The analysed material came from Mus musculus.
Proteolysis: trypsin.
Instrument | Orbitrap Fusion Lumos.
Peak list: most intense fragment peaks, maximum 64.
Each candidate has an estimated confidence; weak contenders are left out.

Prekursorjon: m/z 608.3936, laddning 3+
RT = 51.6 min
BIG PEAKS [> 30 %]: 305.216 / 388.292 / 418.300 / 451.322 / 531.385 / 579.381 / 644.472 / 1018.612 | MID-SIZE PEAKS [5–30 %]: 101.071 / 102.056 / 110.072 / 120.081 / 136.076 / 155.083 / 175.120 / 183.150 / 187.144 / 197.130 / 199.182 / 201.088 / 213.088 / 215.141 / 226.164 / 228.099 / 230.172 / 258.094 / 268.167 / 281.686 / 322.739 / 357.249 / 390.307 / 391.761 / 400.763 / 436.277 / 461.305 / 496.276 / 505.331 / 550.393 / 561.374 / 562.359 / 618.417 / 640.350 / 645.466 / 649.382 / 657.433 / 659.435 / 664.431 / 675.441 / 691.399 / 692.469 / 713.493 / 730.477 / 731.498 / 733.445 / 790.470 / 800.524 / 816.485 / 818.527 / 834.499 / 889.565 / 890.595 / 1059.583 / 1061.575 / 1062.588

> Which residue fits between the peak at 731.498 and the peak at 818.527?
Gap: 87.029 | Match: serine (S) | Residue mass: 87.032

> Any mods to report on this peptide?
Yes, it is modified: a TMTpro tag on the N-terminus and a TMTpro tag on K11.

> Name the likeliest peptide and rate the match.
[TMTpro]-IIISSAELLQK[TMTpro], very high

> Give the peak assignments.
451.322 -> y1 | 226.164 -> y1^2 | 579.381 -> y2 | 692.469 -> y3 | 418.300 -> b1 | 531.385 -> b2 | 644.472 -> b3 | 731.498 -> b4 | 818.527 -> b5 | 889.565 -> b6 | 1018.612 -> b7 | 562.359 -> y2-NH3 | 675.441 -> y3-NH3 | 713.493 -> b4-H2O | 800.524 -> b5-H2O | 390.307 -> a1 | 201.088 -> int. AE | 101.071 -> Imm-Q | 102.056 -> Imm-E | 305.216 -> cleaved tag

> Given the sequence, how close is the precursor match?
Taking 608.3881 as the calculated m/z, the error equals +9.0 ppm.